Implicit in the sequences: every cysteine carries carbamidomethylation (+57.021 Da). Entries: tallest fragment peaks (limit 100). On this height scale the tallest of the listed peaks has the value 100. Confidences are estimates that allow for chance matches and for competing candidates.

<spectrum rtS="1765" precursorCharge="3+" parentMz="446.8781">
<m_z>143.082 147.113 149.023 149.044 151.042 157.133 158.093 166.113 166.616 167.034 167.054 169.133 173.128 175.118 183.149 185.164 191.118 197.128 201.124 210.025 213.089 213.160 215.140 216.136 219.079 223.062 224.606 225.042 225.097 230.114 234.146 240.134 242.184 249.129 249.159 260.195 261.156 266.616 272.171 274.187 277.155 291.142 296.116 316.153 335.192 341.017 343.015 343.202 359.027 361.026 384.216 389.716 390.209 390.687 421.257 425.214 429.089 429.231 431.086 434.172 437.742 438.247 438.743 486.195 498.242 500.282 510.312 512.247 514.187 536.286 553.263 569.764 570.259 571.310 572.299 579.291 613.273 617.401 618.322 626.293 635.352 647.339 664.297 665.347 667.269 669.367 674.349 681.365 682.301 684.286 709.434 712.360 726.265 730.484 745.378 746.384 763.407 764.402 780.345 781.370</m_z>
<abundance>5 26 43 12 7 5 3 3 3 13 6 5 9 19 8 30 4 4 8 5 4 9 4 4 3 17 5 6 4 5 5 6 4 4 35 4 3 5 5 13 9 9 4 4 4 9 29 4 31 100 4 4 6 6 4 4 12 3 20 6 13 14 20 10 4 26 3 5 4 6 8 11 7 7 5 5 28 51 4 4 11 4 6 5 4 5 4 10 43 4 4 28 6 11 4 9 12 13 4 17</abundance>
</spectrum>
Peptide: LSDSSHPDPEVR, probability 90%
Theoretical neutral mass: 1337.6212 Da; Backbone bonds with an ion: 8 of 11; From protein: HEAT repeat-containing protein 6 (Heatr6, A0A8C2L8E4); Species: Cricetulus griseus; Neutral mass: 1337.612 Da; Order not fixed by the main ion series: P7-D8, P9-E10
Annotation: 613.27 = y11++ | 712.36 = y6 | 500.28 = y4 | 175.12 = y1 | 274.19 = y2 | 569.76 = y10++ | 173.13 = a2 | 201.12 = b2 | 512.25 = y9++ | 425.21 = y7++ | 316.15 = b3 | 158.09 = y1-NH3

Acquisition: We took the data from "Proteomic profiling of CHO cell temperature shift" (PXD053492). Sample organism: Cricetulus griseus. Experimental condition: strain: CHO-K1 (monoclonal antibody producing); material: cells; medium: SFM-II; treatment: 37 °C (no shift). Peptides were generated by digestion with trypsin. Spectra from Orbitrap Eclipse, fragmentation method HCD.